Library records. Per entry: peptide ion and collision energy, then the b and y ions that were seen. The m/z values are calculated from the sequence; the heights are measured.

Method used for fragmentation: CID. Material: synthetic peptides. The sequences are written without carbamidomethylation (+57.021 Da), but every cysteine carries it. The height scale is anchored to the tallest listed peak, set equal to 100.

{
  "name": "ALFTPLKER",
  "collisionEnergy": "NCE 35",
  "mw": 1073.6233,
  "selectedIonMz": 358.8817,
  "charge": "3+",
  "peaks": {"185.128": [11, "b(2)"], "321.700": [3, "y(5)^2"], "372.224": [3, "y(6)^2"], "432.257": [4, "y(3)"], "445.758": [100, "y(7)^2"], "502.300": [4, "y(8)^2"], "642.393": [1, "y(5)"]}
}

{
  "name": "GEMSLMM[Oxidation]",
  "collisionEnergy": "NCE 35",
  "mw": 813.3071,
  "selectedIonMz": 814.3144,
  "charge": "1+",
  "peaks": {"297.094": [54, "y(2)"], "318.112": [10, "b(3)"], "405.144": [2, "b(4)"], "410.178": [16, "y(3)"], "497.210": [25, "y(4)"], "518.228": [36, "b(5)"], "628.250": [34, "y(5)"], "649.268": [100, "b(6)"]}
}

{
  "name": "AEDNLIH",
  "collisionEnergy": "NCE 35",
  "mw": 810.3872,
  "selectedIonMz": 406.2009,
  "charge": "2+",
  "peaks": {"156.077": [6, "y(1)"], "201.087": [38, "b(2)"], "269.161": [9, "y(2)"], "316.114": [7, "b(3)"], "370.682": [6, "y(6)^2"], "382.245": [4, "y(3)"], "430.157": [1, "b(4)"], "496.288": [9, "y(4)"], "543.241": [3, "b(5)"], "611.315": [100, "y(5)"], "656.325": [2, "b(6)"], "740.357": [3, "y(6)"]}
}

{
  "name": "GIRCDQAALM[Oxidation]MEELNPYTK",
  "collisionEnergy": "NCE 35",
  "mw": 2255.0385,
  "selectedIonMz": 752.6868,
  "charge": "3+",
  "peaks": {"248.160": [3, "y(2)"], "327.214": [2, "b(3)"], "401.187": [2, "b(7)^2"], "411.224": [3, "y(3)"], "432.727": [2, "y(7)^2"], "436.706": [3, "b(8)^2"], "487.245": [2, "b(4)"], "493.248": [6, "b(9)^2"], "497.248": [3, "y(8)^2"], "508.277": [61, "y(4)"], "562.768": [4, "y(9)^2"], "566.766": [16, "b(10)^2"], "602.271": [3, "b(5)"], "622.320": [63, "y(5)"], "632.286": [25, "b(11)^2"], "636.286": [20, "y(10)^2"], "692.828": [15, "y(11)^2"], "696.807": [35, "b(12)^2"], "728.347": [11, "y(12)^2"], "730.330": [14, "b(6)"], "735.404": [51, "y(6)"], "761.328": [13, "b(13)^2"], "763.865": [3, "y(13)^2"], "801.367": [8, "b(7)"], "817.870": [73, "b(14)^2"], "827.894": [4, "y(14)^2"], "864.446": [25, "y(7)"], "872.404": [12, "b(8)"], "874.892": [100, "b(15)^2"], "885.408": [5, "y(15)^2"], "923.418": [9, "b(16)^2"], "965.423": [5, "y(16)^2"], "985.488": [15, "b(9)"], "993.489": [20, "y(8)"], "1004.950": [9, "b(17)^2"], "1043.474": [2, "y(17)^2"], "1055.474": [37, "b(18)^2"], "1100.016": [1, "y(18)^2"], "1124.529": [13, "y(9)"], "1132.524": [5, "b(10)"], "1263.564": [2, "b(11)"], "1271.565": [4, "y(10)"], "1384.649": [1, "y(11)"]}
}

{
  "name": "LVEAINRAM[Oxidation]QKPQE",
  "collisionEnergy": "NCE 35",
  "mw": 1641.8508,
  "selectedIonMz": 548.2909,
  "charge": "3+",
  "peaks": {"213.160": [10, "b(2)"], "342.202": [3, "b(3)"], "398.737": [2, "b(7)^2"], "413.239": [3, "b(4)"], "424.203": [1, "y(7)^2"], "434.256": [2, "b(8)^2"], "502.253": [3, "y(8)^2"], "507.774": [2, "b(9)^2"], "526.324": [6, "b(5)"], "559.275": [13, "y(9)^2"], "615.817": [8, "y(10)^2"], "629.325": [1, "y(5)"], "651.335": [13, "y(11)^2"], "684.377": [2, "b(12)^2"], "715.856": [100, "y(12)^2"], "748.406": [7, "b(13)^2"], "765.391": [7, "y(13)^2"], "776.361": [1, "y(6)"], "847.398": [1, "y(7)"]}
}

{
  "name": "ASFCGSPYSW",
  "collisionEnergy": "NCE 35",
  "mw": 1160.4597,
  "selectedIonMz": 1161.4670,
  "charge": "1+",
  "peaks": {"455.193": [1, "y(3)"], "466.175": [1, "b(4)"], "552.245": [100, "y(4)"], "610.229": [9, "b(6)"], "639.277": [11, "y(5)"], "696.299": [10, "y(6)"], "707.282": [2, "b(7)"], "856.329": [21, "y(7)"], "870.345": [31, "b(8)"], "957.377": [56, "b(9)"], "1003.398": [34, "y(8)"], "1090.430": [3, "y(9)"]}
}

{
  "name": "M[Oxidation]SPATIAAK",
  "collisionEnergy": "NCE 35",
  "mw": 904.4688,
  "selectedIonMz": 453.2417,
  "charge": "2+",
  "peaks": {"235.075": [33, "b(2)"], "289.187": [3, "y(3)"], "336.208": [11, "y(7)^2"], "402.271": [3, "y(4)"], "671.409": [100, "y(7)"], "758.441": [3, "y(8)"]}
}

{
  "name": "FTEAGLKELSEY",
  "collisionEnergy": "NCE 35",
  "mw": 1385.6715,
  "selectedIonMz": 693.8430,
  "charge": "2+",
  "peaks": {"249.123": [13, "b(2)"], "311.124": [12, "y(2)"], "378.166": [8, "b(3)"], "398.156": [27, "y(3)"], "438.727": [1, "b(8)^2"], "441.234": [4, "y(7)^2"], "449.203": [16, "b(4)"], "469.745": [4, "y(8)^2"], "495.269": [6, "b(9)^2"], "505.264": [2, "y(9)^2"], "506.225": [6, "b(5)"], "511.240": [8, "y(4)"], "538.785": [8, "b(10)^2"], "569.785": [10, "y(10)^2"], "603.306": [76, "b(11)^2"], "619.309": [38, "b(6)"], "620.309": [14, "y(11)^2"], "640.282": [15, "y(5)"], "747.404": [11, "b(7)"], "768.377": [58, "y(6)"], "876.446": [16, "b(8)"], "881.461": [20, "y(7)"], "938.483": [59, "y(8)"], "989.530": [100, "b(9)"], "1009.520": [27, "y(9)"], "1076.562": [59, "b(10)"], "1138.563": [26, "y(10)"], "1205.605": [58, "b(11)"], "1239.610": [2, "y(11)"]}
}

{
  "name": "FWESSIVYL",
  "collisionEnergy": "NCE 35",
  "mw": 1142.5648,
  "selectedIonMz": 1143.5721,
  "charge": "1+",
  "peaks": {"334.155": [6, "b(2)"], "463.198": [18, "b(3)"], "550.230": [19, "b(4)"], "594.350": [1, "y(5)"], "637.262": [7, "b(5)"], "681.382": [5, "y(6)"], "750.346": [52, "b(6)"], "810.424": [6, "y(7)"], "849.414": [93, "b(7)"], "996.504": [1, "y(8)"], "1012.477": [100, "b(8)"]}
}

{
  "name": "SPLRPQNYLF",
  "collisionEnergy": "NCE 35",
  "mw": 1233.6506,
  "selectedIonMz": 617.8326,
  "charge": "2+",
  "peaks": {"279.170": [3, "y(2)"], "454.277": [6, "b(4)"], "478.751": [16, "b(8)^2"], "525.790": [2, "y(8)^2"], "535.293": [100, "b(9)^2"], "679.389": [2, "b(6)"], "781.388": [5, "y(6)"], "793.432": [3, "b(7)"], "937.489": [1, "y(7)"], "956.495": [8, "b(8)"], "1069.579": [4, "b(9)"]}
}

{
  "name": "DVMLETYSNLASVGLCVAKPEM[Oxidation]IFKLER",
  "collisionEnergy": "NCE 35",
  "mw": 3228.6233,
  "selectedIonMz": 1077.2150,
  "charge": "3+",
  "peaks": {"346.143": [4, "b(3)"], "417.246": [1, "y(3)"], "459.227": [4, "b(4)"], "476.768": [2, "y(7)^2"], "545.341": [1, "y(4)"], "588.270": [5, "b(5)"], "589.816": [4, "y(9)^2"], "653.863": [3, "y(10)^2"], "689.317": [6, "b(6)"], "692.409": [3, "y(5)"], "738.916": [4, "y(12)^2"], "805.493": [2, "y(6)"], "818.931": [6, "y(13)^2"], "852.381": [3, "b(7)"], "875.473": [9, "y(14)^2"], "903.984": [40, "y(15)^2"], "939.413": [3, "b(8)"], "952.528": [5, "y(7)"], "953.518": [16, "y(16)^2"], "997.034": [20, "y(17)^2"], "1026.511": [2, "b(19)^2"], "1032.553": [51, "y(18)^2"], "1053.456": [3, "b(9)"], "1089.095": [6, "y(19)^2"], "1139.558": [2, "b(21)^2"], "1146.116": [36, "y(20)^2"], "1166.540": [10, "b(10)"], "1178.624": [13, "y(9)"], "1189.632": [100, "y(21)^2"], "1213.076": [2, "b(22)^2"], "1237.577": [6, "b(11)"], "1271.164": [70, "y(22)^2"], "1306.719": [4, "y(10)"], "1321.688": [94, "y(23)^2"], "1324.609": [6, "b(12)"], "1377.756": [26, "y(11)"], "1386.209": [86, "y(24)^2"], "1407.200": [3, "b(25)^2"], "1423.677": [1, "b(13)"], "1442.751": [26, "y(25)^2"], "1476.824": [2, "y(12)"], "1508.271": [9, "y(26)^2"], "1528.263": [2, "b(27)^2"]}
}

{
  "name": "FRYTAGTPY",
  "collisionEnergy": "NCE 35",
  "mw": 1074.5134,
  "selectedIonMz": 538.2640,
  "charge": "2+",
  "peaks": {"182.081": [4, "y(1)"], "279.134": [82, "y(2)"], "304.177": [2, "b(2)"], "380.182": [3, "y(3)"], "437.203": [2, "y(4)"], "447.727": [7, "b(8)^2"], "467.240": [1, "b(3)"], "508.240": [2, "y(5)"], "568.288": [2, "b(4)"], "639.325": [6, "b(5)"], "696.346": [3, "b(6)"], "772.351": [2, "y(7)"], "797.394": [100, "b(7)"], "894.447": [3, "b(8)"]}
}

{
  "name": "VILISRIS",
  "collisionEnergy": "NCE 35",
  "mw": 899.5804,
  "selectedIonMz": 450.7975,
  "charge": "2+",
  "peaks": {"213.160": [40, "b(2)"], "219.134": [4, "y(2)"], "326.244": [20, "b(3)"], "341.734": [11, "b(6)^2"], "344.721": [11, "y(6)^2"], "375.235": [6, "y(3)"], "398.276": [24, "b(7)^2"], "401.263": [1, "y(7)^2"], "439.328": [15, "b(4)"], "462.267": [30, "y(4)"], "526.360": [3, "b(5)"], "575.351": [34, "y(5)"], "682.461": [13, "b(6)"], "688.435": [100, "y(6)"], "795.545": [12, "b(7)"], "801.519": [1, "y(7)"]}
}